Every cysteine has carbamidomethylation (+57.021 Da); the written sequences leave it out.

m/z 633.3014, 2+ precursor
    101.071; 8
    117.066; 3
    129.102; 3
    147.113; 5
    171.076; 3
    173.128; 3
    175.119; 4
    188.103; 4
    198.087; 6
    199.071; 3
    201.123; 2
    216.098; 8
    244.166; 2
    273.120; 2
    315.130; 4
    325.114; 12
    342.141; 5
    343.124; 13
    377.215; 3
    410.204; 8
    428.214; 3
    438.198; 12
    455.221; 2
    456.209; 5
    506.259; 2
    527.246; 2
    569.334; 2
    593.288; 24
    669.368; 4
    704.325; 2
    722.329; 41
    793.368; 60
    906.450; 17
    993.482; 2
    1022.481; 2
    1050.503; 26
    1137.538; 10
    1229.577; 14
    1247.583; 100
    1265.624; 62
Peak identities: y1 175.119 | y3 377.215 | y4 506.259 | y5 593.288 | y6 722.329 | y7 793.368 | y8 906.450 | y9 993.482 | y10 1050.503 | y11 1137.538 | b2 216.098 | b3 273.120 | y6-18 704.325 | b2-18 198.087 | b2-17 199.071 | b4-18 342.141 | b4-17 343.124 | b5-18 455.221 | b5-17 456.209 | b6-17 527.246 | a1 101.071 | a2 188.103 | internal SL-28 173.128 | internal SL 201.123
Peptide: QSGSLAESETTR
How sure: 99%
Molecular formula: C49H84N16O23 | Theoretical neutral mass: 1264.5895 Da | Mass error: -1.0 ppm | Explained intensity: 51% | Bonds covered: 10 of 11

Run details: The specimen is from Nicotiana benthamiana. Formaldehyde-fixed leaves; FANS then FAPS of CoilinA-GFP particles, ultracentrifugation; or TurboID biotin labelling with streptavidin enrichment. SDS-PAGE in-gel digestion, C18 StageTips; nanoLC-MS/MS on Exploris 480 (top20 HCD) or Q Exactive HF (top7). Conditions of this sample: material: leaf nuclear fractions and isolated Cajal bodies; extract: fluorescence-activated sorted nuclei and particles, crosslink reversed; method: label-free, Orbitrap Exploris 480, top20 HCD; pooled peak list. The proteins had been digested by trypsin. The peak lists were processed by MaxQuant, which moves fragments of known charge to their 1+ m/z.